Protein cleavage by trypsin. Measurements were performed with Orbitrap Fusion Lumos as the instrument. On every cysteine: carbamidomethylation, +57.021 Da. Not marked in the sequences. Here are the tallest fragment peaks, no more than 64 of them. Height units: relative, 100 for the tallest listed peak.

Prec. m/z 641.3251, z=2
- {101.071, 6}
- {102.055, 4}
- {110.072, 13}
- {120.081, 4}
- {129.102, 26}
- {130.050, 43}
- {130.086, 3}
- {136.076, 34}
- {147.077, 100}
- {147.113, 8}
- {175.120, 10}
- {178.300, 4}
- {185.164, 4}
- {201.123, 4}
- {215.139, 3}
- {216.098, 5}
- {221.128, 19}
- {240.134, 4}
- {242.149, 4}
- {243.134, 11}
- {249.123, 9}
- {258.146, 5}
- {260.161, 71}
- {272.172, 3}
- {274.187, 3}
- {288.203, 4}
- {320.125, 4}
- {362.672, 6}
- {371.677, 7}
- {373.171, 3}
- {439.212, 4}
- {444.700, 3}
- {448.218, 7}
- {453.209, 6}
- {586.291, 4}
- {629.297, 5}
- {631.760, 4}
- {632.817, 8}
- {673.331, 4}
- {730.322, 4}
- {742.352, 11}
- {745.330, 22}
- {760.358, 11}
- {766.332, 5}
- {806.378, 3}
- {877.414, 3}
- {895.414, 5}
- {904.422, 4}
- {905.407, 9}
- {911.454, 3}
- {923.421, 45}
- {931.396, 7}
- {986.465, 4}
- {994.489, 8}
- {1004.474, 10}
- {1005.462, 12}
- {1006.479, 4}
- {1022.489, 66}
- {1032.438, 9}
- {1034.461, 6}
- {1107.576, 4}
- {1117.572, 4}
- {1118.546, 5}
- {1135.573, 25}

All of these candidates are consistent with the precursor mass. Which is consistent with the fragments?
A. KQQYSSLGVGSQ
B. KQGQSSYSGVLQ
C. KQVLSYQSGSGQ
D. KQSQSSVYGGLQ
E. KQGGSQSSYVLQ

KQGGSQSSYVLQ, option E. Tally of matched b and y ions: 2 for A, 5 for B, 2 for C, 4 for D and 9 for E.

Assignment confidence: 99%
Annotated peaks:
* 101.071 = immonium Q
* 130.050 = y1-NH3
* 136.076 = immonium Y
* 147.077 = y1
* 216.098 = int(SQ)
* 240.134 = b2-NH3
* 242.149 = y2-H2O
* 243.134 = y2-NH3
* 260.161 = y2
* 371.677 = b8-H2O++
* 453.209 = b9-H2O++
* 586.291 = b6
* 632.817 = prec-NH3++
* 673.331 = b7
* 742.352 = b8-H2O
* 760.358 = b8
* 905.407 = b9-H2O
* 911.454 = y8
* 923.421 = b9
* 994.489 = a10
* 1004.474 = b10-H2O
* 1005.462 = b10-NH3
* 1022.489 = b10
* 1107.576 = a11
* 1117.572 = b11-H2O
* 1118.546 = b11-NH3
* 1135.573 = b11